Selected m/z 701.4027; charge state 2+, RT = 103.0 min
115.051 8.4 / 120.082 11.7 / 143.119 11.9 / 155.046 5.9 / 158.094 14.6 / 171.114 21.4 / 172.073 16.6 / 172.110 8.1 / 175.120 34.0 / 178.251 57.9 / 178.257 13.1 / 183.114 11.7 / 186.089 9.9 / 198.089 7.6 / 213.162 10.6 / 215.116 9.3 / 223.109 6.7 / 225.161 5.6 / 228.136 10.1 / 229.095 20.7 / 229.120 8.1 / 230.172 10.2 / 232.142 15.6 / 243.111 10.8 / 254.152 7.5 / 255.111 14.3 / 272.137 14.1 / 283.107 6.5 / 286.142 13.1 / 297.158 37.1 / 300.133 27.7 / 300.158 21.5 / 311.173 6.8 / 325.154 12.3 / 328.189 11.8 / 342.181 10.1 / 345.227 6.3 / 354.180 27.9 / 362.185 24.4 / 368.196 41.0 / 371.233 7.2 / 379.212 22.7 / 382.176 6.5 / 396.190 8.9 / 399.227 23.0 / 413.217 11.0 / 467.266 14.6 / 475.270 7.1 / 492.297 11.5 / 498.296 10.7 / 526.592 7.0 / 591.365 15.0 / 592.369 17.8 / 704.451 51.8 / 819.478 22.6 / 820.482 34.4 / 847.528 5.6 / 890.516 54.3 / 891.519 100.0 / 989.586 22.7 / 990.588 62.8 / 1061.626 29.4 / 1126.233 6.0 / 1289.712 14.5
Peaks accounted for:
- immonium F, 120.082
- a2, 143.119
- y1-17, 158.094
- b2, 171.114
- y1, 175.120
- y2-17, 215.116
- b3, 228.136
- int GGN, 229.095
- y2, 232.142
- int GNA, 243.111
- int VAD, 286.142
- int GGNA, 300.133
- int ADI, 300.158
- b4-17, 325.154
- int DIV, 328.189
- b4, 342.181
- y3-17, 362.185
- y3, 379.212
- b5-17, 396.190
- int VADI, 399.227
- b5, 413.217
- y4-17, 475.270
- y4, 492.297
- y5, 591.365
- y6, 704.451
- y7, 819.478
- y8, 890.516
- y9, 989.586
Candidate: LGGNAVADIVIFGR
Conf.: 0.99
Chemical formula: C63H104N18O18
Share of listed intensity explained: 45%
Bonds covered: 12 of 13
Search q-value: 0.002
From protein: Urocanate reductase (Dhaf_4309, B8FUP4)
Position in protein: 461-474
Order not fixed by the main ion series: L1-G2

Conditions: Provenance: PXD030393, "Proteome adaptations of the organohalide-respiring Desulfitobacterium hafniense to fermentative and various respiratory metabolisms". The sample originates from Desulfitobacterium hafniense DCB-2. The sample: strain: DCB-2; material: cells; extract: OFF-Gel peptide fraction; fraction: 04. The enzyme used for digestion was trypsin. Recorded with HCD fragmentation (instrument: Orbitrap Fusion Lumos).